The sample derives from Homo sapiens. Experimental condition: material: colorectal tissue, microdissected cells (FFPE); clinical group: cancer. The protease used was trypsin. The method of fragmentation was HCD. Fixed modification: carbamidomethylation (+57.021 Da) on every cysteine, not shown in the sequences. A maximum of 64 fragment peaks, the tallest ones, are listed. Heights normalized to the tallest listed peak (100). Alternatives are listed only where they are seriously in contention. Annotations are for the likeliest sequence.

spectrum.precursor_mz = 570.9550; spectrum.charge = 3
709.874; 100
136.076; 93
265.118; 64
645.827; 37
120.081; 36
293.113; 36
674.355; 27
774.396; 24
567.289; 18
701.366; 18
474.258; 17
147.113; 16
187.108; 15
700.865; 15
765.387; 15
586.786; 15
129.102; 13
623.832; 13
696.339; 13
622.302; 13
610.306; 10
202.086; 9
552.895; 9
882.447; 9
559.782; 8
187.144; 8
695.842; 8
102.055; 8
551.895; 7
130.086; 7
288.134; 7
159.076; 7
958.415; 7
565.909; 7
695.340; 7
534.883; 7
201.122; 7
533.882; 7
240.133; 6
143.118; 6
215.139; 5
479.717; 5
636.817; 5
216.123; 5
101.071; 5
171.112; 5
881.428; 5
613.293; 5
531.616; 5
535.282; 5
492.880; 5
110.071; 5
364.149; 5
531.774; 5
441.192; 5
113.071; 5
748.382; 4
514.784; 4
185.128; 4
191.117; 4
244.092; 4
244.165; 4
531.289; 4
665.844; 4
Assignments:
E immonium: 102.055
y1-H2O: 129.102
y1-NH3: 130.086
Y immonium: 136.076
y1: 147.113
internal IA: 185.128
internal TI-CO: 187.144
internal TI: 215.139
a2: 265.118
b2: 293.113
b3: 364.149
y7^2: 474.258
y8^2: 531.774
y9^2: 567.289
y10^2: 623.832
y11-NH3^2: 665.844
y11^2: 674.355
y12-H2O^2: 700.865
y12-NH3^2: 701.366
y12^2: 709.874
y13-H2O^2: 765.387
y13^2: 774.396
Candidates, best first:
* YEATIADMEDRLRK	near certain
Modifications: none; Elemental formula: C72H119N21O25S; Error: +1.5 ppm; From protein: Myosin-14 (MYH14, Q7Z406); Position in protein: 1049-1062; Observed mass: 1709.843 Da; Order not fixed by the main ion series: M8-R13